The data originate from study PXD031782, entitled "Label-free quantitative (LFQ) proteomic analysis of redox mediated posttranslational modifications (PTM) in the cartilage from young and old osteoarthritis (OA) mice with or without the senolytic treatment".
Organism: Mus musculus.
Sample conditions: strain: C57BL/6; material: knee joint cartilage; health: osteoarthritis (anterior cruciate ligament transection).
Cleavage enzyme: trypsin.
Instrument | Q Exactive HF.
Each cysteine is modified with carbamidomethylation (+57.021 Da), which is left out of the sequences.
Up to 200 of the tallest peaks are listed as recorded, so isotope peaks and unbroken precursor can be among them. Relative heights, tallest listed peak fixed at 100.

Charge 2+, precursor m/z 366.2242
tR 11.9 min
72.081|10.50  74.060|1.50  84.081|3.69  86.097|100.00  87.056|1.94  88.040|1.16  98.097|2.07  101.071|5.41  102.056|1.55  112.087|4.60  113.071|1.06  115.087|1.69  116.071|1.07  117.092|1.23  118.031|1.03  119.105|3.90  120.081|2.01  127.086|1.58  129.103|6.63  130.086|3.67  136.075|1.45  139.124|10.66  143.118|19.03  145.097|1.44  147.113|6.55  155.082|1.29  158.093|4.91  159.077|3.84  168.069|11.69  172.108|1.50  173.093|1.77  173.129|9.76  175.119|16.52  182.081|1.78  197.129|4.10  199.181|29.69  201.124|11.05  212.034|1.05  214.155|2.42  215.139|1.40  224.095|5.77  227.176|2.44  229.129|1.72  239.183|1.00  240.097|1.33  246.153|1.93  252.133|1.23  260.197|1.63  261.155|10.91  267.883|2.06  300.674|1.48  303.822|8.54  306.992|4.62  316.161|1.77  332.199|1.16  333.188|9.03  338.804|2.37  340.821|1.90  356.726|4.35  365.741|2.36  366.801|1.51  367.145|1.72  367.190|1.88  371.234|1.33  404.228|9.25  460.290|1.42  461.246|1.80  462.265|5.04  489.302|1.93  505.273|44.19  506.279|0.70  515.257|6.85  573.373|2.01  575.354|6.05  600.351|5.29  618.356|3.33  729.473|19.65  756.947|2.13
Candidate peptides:
1) LLTASAR 99%
Molecular formula: C31H58N10O10
Theoretical neutral mass: 730.4337 Da
Mass error: +0.1 ppm
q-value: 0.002
Order taken from the database: none
Peak identities:
* 74.060 = immonium T
* 86.097 = immonium L/I
* 112.087 = immonium R-NH3
* 145.097 = int. TA-CO
* 155.082 = int. TA-H2O
* 158.093 = y1-NH3
* 159.077 = int. AS
* 173.093 = int. TA
* 175.119 = y1
* 197.129 = int. LT-H2O
* 199.181 = a2
* 215.139 = int. LT
* 227.176 = b2
* 229.129 = y2-NH3
* 246.153 = y2
* 300.674 = y6-H2O++
* 316.161 = y3-NH3
* 333.188 = y3
* 404.228 = y4
* 505.273 = y5
* 506.279 = y5 iso1
* 600.351 = y6-H2O
* 618.356 = y6